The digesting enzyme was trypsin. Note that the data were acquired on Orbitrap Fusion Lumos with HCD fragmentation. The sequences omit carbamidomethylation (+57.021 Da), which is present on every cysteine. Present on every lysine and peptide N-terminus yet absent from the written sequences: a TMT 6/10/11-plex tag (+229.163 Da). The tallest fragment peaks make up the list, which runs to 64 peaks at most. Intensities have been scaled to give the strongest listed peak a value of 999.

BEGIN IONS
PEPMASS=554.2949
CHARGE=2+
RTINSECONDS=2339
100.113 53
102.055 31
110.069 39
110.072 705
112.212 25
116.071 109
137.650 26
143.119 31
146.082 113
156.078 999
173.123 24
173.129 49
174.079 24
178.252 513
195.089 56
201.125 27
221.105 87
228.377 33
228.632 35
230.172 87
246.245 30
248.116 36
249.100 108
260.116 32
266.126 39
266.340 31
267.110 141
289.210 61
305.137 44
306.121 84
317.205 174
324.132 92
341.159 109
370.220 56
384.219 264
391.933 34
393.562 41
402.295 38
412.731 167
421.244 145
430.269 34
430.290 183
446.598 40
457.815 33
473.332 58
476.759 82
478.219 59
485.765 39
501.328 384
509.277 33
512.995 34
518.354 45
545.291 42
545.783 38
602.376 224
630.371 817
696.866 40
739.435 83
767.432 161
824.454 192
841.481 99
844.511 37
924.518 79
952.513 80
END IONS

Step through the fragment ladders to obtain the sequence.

A neutral mass of 1106.575 Da follows from the precursor at m/z 554.2949 with charge 2+.

We read the y series from the C-terminus, starting from water plus a proton (19.018):
y1 156.078: +137.060 = H
y3 341.159: +185.081 = perhaps A + N, or G + Q (order unknown)
y4 478.219: +137.060 = H
Step from the last y ion to MH+: 629.36 = unidentified residues

The b series is read from the N-terminus and starts from a proton (1.007):
b1 317.205: +316.198 = S with the terminal +229.16
b2 430.290: +113.085 = L/I
b3 501.328: +71.038 = A
b4 630.371: +129.043 = E
b5 767.432: +137.061 = H
b6 824.454: +57.022 = G
b7 952.513: +128.059 = Q
The last b ion falls 137.06 short of MH+ minus water, which corresponds to H

With a calculated mass of 1106.567 Da, SLAEHGQH is the matched peptide. The mass differences alone cannot distinguish L from I.

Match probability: 99%
What each peak is: 156.078 is y1, 630.371 is b4, 110.072 is imm. H, 501.328 is b3, 384.219 is b5++, 602.376 is a4, 824.454 is b6, 430.290 is b2, 317.205 is b1, 412.731 is b6++, 767.432 is b5, 267.110 is y2-NH3, 341.159 is y3, 324.132 is y3-NH3, 230.172 is intact tag, 739.435 is a5, 476.759 is b7++, 952.513 is b7, 924.518 is a7, 289.210 is a1, 478.219 is y4, 473.332 is a3, 195.089 is internal-HG, 545.291 is prec-H2O++, 266.126 is y2-H2O, 545.783 is prec-NH3++, 402.295 is a2, 102.055 is imm. E